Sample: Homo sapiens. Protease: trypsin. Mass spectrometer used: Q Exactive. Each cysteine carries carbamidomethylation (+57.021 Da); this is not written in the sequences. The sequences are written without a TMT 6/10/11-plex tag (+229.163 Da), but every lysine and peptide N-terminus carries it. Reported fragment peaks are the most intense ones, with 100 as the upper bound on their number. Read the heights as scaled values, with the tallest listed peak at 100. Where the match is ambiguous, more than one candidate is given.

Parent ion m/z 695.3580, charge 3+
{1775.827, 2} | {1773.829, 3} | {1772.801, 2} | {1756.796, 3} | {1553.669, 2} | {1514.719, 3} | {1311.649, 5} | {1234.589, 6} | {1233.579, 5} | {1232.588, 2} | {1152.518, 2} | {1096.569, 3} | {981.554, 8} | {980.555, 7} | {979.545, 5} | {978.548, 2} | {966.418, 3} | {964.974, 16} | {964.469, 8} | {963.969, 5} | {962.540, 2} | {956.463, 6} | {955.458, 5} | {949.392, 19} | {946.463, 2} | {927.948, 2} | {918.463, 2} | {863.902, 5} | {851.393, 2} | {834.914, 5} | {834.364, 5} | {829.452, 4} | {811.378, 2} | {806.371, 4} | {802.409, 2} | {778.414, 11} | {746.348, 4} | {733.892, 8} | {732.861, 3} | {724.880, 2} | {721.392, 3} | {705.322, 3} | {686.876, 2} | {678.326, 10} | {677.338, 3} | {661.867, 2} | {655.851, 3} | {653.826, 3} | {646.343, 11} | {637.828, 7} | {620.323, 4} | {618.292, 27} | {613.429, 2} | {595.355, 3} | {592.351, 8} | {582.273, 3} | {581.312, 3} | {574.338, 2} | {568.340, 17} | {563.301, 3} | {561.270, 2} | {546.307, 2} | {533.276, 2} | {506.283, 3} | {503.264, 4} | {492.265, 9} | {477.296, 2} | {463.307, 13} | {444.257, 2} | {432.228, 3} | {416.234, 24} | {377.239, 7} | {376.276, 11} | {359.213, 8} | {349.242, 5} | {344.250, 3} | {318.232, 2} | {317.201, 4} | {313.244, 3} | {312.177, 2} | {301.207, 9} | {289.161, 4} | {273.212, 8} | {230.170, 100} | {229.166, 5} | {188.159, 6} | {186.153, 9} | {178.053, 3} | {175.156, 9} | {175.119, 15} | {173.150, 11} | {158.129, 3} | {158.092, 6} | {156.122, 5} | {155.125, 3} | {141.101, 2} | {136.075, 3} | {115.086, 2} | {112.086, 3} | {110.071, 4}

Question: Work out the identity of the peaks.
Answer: 376.276 = y1 +K; 463.307 = y2 +S; 592.351 = y3 +E; 721.392 = y4 +E; 778.414 = y5 +G; 568.340 = y6^2 +K; 733.892 = y9^2 +SED; 834.914 = y11^2 +SD; 301.207 = b1 +A; 416.234 = b2 +D; 503.264 = b3 +S; 618.292 = b4 +D; 705.322 = b5 +S; 834.364 = b6 +E; 949.392 = b7 +D; 653.826 = b8^2 +K; 811.378 = b11^2 +GEE; 574.338 = y3-18; 724.880 = y9-18^2; 273.212 = a1; 806.371 = a6; 230.170 = whole tag

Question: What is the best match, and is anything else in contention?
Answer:
1) ADSDSEDKGEESK (confident, 99%)

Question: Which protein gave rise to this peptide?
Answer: Chromobox protein homolog 1 (CBX1, P83916), residues 87 to 99.

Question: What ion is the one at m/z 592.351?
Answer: m/z 592.351 represents y3, namely the last 3 residues (ESK), charge 1+.

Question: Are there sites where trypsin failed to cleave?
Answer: Yes, 1: after K8.

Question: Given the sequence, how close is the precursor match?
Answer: Since the calculated m/z is 695.3581, the error works out to -0.2 ppm.